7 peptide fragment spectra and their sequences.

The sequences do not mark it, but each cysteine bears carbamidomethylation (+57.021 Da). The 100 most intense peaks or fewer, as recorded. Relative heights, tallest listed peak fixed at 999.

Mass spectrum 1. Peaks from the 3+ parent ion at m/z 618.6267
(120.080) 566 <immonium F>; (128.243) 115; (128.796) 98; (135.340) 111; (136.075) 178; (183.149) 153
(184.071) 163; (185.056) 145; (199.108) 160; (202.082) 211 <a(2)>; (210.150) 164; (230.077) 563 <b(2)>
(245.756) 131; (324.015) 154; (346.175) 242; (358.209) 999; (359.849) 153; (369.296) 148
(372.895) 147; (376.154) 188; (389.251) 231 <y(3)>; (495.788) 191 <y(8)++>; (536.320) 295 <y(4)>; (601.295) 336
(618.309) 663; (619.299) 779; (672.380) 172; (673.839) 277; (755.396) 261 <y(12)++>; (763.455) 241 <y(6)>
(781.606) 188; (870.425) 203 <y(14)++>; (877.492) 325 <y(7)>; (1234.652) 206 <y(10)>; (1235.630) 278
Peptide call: NDDFQDELNNLFNKK
Est. probability: 0.99
Share of listed intensity explained: 35% | Bonds covered: 9 of 14 | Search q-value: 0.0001 | Neutral mass: 1852.858 Da

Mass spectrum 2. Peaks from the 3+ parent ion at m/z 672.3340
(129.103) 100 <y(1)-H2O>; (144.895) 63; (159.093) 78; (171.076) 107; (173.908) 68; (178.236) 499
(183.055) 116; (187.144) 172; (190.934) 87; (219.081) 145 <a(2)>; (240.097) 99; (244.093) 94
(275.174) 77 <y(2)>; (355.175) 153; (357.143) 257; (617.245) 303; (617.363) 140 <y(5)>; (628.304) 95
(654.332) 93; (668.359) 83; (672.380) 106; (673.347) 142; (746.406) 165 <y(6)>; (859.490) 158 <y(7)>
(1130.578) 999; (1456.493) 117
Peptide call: DMQGNAPSVQQLEQTLQK
Est. probability: 0.90
Share of listed intensity explained: 17% | Bonds covered: 4 of 17 | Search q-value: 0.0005 | Protein: Protein bunched, class 2/F/G isoform-like isoform X1 (LOC113496689, A0A7E5VTX6) | Neutral mass: 2013.980 Da

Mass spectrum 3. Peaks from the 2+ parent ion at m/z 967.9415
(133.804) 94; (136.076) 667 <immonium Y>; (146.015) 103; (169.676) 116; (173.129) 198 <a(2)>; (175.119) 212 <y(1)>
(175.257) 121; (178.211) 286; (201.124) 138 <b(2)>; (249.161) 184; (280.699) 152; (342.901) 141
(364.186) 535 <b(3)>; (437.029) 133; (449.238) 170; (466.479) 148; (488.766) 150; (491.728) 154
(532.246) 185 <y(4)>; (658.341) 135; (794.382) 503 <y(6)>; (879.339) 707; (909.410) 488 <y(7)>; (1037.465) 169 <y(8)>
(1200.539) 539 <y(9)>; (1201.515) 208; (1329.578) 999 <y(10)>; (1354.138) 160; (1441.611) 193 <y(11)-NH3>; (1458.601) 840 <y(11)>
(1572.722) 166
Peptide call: SLYLEEYQDYVQNDR
Est. probability: 0.99
Share of listed intensity explained: 63% | Bonds covered: 10 of 14 | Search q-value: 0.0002 | Protein: Uncharacterized protein LOC113501183 (LOC113501183, A0A7E5WCB8) | Neutral mass: 1933.868 Da

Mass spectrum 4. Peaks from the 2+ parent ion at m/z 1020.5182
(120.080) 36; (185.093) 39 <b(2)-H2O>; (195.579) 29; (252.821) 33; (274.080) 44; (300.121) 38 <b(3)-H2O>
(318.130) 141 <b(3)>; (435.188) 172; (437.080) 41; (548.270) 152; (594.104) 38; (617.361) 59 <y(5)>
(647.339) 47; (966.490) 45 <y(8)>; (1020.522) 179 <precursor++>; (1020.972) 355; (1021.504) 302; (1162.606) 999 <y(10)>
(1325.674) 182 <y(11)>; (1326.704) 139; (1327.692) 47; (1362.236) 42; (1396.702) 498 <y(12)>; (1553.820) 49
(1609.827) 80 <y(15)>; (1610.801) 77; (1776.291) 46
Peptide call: TTDIGGVAYPVAYDTVELR
Est. probability: 0.90
Share of listed intensity explained: 58% | Bonds covered: 7 of 18 | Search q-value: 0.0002 | Neutral mass: 2039.022 Da

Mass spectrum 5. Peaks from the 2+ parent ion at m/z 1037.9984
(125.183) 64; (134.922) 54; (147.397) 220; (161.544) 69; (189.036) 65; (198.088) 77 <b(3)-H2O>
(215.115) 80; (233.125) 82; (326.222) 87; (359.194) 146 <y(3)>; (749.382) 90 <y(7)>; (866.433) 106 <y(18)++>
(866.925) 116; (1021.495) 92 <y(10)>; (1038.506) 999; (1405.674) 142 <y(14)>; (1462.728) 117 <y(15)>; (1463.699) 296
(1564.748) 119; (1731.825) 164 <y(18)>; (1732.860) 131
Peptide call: AGSQPATGPSSLSNASTTTPDK
Est. probability: 0.90
Share of listed intensity explained: 28% | Bonds covered: 6 of 21 | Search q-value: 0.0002 | Protein: Protein furry isoform X1 (LOC113504291, A0A7E5WQ86) | Neutral mass: 2073.982 Da

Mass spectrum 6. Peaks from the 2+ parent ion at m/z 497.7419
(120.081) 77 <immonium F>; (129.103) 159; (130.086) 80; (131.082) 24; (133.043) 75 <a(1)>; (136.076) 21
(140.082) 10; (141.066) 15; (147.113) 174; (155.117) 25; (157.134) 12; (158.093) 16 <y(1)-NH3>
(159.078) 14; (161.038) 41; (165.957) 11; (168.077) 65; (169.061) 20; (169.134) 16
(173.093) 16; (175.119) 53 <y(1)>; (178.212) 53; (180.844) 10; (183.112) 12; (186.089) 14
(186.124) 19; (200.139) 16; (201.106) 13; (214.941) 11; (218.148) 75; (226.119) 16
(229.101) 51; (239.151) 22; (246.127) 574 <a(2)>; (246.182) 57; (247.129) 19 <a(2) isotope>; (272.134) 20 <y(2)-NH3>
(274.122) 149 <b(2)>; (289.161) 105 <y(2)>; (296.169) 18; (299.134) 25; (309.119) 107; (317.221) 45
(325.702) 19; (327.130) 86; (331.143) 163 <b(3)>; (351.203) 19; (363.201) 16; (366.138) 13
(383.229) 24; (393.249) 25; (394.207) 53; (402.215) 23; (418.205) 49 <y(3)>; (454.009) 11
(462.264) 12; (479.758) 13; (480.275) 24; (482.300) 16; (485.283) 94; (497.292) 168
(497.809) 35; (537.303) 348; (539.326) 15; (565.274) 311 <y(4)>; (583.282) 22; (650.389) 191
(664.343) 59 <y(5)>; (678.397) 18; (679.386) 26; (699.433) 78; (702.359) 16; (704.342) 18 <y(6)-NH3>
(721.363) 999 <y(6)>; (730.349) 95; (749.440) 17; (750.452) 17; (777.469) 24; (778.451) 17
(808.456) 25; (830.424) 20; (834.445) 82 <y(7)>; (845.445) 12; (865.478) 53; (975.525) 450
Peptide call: CLGVFENR
Est. probability: 0.99
Share of listed intensity explained: 45% | Bonds covered: 7 of 7 | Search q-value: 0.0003 | Protein: diphosphoinositol-polyphosphate diphosphatase (LOC118272520, A0A2H1VXY9) | Neutral mass: 993.469 Da

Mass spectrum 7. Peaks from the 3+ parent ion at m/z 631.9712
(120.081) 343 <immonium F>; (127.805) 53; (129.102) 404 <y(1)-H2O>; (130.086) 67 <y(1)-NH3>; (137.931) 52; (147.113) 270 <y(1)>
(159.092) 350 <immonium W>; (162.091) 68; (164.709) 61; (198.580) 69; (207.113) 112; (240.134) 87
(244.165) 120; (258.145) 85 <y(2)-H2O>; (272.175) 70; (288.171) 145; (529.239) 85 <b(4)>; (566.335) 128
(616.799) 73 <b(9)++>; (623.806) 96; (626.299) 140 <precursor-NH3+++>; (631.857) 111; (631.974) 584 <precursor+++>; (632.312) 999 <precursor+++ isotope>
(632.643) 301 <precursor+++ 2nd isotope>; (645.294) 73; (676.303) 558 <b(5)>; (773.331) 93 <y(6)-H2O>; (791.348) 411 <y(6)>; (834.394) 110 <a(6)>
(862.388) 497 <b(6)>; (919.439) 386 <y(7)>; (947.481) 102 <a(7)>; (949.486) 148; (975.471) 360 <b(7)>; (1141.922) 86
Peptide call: ERDQFWLKEEQEEK
Est. probability: 0.99
Share of listed intensity explained: 81% | Bonds covered: 7 of 13 | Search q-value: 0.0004 | Neutral mass: 1892.892 Da

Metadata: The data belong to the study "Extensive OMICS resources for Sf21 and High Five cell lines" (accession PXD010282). Species in the dataset: Spodoptera frugiperda and Trichoplusia ni. Proteins were cut into peptides with trypsin. Fragment peaks have been charge-reduced to 1+ wherever their charge could be determined.